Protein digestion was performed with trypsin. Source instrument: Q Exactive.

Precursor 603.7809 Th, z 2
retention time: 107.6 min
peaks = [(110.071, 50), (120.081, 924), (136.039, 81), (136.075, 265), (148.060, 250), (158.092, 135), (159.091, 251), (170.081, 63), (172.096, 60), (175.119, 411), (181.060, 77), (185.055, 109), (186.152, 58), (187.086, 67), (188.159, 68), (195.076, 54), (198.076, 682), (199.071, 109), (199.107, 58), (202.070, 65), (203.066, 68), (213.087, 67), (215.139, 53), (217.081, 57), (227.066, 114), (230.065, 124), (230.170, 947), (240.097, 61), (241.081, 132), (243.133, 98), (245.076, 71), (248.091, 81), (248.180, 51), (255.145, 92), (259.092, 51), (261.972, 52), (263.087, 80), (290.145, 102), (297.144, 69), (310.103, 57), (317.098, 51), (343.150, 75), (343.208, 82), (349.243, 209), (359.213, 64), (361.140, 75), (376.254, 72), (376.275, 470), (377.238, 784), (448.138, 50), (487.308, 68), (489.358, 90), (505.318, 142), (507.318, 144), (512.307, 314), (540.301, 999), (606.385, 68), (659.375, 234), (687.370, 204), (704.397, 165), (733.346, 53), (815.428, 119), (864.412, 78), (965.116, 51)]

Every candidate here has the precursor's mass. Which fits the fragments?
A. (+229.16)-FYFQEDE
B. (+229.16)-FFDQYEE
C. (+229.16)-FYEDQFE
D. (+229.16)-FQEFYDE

Best fit: A
b and y ions matched to peaks: 6 for A, 2 for B, 3 for C and 3 for D.

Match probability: 98%
Ion assignments: Imm-F (120.081), Imm-Y (136.075), y1 (148.060), tag ion (230.170), y2-18 (245.076), y2 (263.087), a1 (349.243), b1 (377.238), a2 (512.307), b2 (540.301), a3 (659.375), b3 (687.370), b4 (815.428)